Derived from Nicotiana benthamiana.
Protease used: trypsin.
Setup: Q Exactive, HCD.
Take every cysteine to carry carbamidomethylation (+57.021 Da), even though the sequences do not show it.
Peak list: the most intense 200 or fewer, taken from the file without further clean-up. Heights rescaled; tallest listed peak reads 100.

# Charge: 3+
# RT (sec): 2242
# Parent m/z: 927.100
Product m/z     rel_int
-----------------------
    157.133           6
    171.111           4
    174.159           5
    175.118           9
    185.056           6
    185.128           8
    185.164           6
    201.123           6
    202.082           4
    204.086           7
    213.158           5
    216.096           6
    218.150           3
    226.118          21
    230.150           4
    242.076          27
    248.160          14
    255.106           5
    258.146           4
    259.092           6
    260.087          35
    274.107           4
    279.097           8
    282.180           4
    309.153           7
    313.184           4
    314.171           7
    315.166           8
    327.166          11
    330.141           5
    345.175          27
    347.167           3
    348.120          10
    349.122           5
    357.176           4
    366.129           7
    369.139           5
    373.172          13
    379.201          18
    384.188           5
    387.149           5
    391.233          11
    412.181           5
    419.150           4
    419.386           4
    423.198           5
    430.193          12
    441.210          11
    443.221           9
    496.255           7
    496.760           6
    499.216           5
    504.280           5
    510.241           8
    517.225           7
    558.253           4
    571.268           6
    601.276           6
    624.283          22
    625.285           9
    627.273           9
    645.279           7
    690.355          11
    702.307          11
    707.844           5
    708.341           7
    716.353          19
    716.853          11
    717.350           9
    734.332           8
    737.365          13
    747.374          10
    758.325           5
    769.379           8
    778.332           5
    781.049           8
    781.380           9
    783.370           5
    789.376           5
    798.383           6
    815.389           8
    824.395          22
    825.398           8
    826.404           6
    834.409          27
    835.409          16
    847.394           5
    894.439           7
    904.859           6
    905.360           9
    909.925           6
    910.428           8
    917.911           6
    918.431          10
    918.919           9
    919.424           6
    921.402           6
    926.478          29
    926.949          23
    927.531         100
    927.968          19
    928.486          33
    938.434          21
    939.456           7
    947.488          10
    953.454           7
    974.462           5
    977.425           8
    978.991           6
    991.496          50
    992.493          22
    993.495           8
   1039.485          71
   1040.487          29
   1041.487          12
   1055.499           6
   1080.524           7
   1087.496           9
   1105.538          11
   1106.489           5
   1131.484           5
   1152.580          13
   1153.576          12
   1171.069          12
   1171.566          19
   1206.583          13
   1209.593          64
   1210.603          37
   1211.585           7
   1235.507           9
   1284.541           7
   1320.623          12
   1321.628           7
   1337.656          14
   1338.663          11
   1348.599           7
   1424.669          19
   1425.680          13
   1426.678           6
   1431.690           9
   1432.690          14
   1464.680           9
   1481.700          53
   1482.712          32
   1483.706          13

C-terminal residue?
K, lysine.

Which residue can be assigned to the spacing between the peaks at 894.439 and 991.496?
The separation is 97.057, consistent with proline (P) at residue mass 97.053.

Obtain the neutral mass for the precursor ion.
In daltons, 2778.278, from (m/z − 1.00728) × 3.

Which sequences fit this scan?
ALEEQYGGEEELPQTNPGFNNAPFK (confidence 99%)

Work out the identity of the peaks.
391.233 (y3), 690.355 (y6), 894.439 (y8), 991.496 (y9), 496.255 (y9++), 1105.538 (y10), 1206.583 (y11), 1431.690 (y13), 716.353 (y13++), 185.128 (b2), 314.171 (b3), 443.221 (b4), 571.268 (b5), 734.332 (b6), 977.425 (b9), 1235.507 (b11), 1348.599 (b12), 974.462 (y9-NH3), 707.844 (y13-NH3++), 157.133 (a2), 496.760 (y9++ isotope), 708.341 (y13-NH3++ isotope), 716.853 (y13++ isotope), 717.350 (y13++ 2nd isotope), 992.493 (y9 isotope), 993.495 (y9 2nd isotope), 1432.690 (y13 isotope)

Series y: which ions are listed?
y3, y6, y8, y9, y10, y11 and y13.

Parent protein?
ubiquitinyl hydrolase 1 (LOC104242015, A0A1U7XTC5, Nicotiana sylvestris), residues 489 to 513 (other genes whose proteins hold it: 2).

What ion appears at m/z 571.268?
m/z 571.268, ion b5, the first 5 residues (ALEEQ), charge 1+.